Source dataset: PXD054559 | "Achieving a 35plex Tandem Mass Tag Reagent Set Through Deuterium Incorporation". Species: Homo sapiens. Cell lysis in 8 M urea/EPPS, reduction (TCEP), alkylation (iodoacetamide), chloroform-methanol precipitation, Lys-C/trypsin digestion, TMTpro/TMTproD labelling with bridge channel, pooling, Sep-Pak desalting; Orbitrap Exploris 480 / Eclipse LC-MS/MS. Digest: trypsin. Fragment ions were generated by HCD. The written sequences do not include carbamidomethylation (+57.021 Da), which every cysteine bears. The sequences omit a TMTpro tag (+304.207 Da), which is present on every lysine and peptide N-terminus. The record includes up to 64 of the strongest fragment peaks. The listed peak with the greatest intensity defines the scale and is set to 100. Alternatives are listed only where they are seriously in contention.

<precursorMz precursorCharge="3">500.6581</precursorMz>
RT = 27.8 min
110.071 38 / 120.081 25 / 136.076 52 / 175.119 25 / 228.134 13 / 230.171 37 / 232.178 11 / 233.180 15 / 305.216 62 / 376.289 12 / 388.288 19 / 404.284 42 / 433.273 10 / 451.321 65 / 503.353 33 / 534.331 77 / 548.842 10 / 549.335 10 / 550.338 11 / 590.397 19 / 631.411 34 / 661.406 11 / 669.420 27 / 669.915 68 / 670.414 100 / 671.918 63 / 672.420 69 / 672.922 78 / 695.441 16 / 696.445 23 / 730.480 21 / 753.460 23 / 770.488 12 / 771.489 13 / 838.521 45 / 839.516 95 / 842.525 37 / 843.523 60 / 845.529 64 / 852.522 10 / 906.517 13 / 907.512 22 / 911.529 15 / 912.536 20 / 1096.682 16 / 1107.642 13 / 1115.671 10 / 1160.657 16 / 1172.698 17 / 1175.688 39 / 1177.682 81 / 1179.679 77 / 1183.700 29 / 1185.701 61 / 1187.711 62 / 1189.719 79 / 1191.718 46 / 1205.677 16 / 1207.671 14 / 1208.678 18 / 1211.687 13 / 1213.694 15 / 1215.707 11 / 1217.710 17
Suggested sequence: VVQVYRK
ID confidence: very likely
Modifications: only the fixed ones
Formula: C57[13C]14H120N14[15N]4O16
Explained intensity: 19%
Bonds covered: 5 of 6
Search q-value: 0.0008
Matched peaks: Y immonium (136.076), tag ion (305.216), a1 (376.289), b1 (404.284), y1 (451.321), b2 (503.353), y6^2 (548.842), y2-NH3 (590.397), b3 (631.411), b4 (730.480), y3-NH3 (753.460), y3 (770.488), y4-NH3 (852.522), y6 (1096.682)